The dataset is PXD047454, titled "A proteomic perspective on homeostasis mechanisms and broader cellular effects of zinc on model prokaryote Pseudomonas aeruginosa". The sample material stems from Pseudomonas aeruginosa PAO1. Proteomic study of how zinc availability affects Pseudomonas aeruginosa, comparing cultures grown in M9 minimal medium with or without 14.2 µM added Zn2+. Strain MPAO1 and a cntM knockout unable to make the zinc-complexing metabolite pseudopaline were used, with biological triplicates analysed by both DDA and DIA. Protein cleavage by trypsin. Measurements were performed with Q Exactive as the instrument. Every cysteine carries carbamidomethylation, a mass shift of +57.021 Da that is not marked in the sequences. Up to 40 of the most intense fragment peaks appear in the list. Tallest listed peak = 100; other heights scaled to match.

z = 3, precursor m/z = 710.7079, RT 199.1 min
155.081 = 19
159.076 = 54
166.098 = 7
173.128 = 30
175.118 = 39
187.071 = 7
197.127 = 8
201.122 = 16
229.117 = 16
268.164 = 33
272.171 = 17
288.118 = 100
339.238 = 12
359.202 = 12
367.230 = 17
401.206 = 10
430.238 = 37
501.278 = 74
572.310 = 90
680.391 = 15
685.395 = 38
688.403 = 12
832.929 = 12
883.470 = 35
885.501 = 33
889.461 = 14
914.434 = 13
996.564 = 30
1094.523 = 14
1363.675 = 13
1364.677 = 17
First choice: SAELPGLVGEYESLLAAASPR
Confidence in the match: 99%
Other possibilities: none close
Mods: none
Chemical formula: C94H152N24O32
Monoisotopic mass: 2129.1004 Da
Mass error: +0.7 ppm
Explained intensity: 78%
Neutral mass: 2129.102 Da
Residues the ladder does not order: S1-A2, P5-V8, G9-E12, S13-L14
Interpreted peaks: 288.118 is b3, 572.310 is y6, 501.278 is y5, 159.076 is b2, 175.118 is y1, 685.395 is y7, 430.238 is y4, 885.501 is y9, 268.164 is internal LPG, 173.128 is internal SL-28, 155.081 is internal PG, 1364.677 is y13 iso1, 367.230 is internal PGLV, 272.171 is y2, 201.122 is internal SL, 1363.675 is y13, 359.202 is y3, 401.206 is b4, 187.071 is internal GE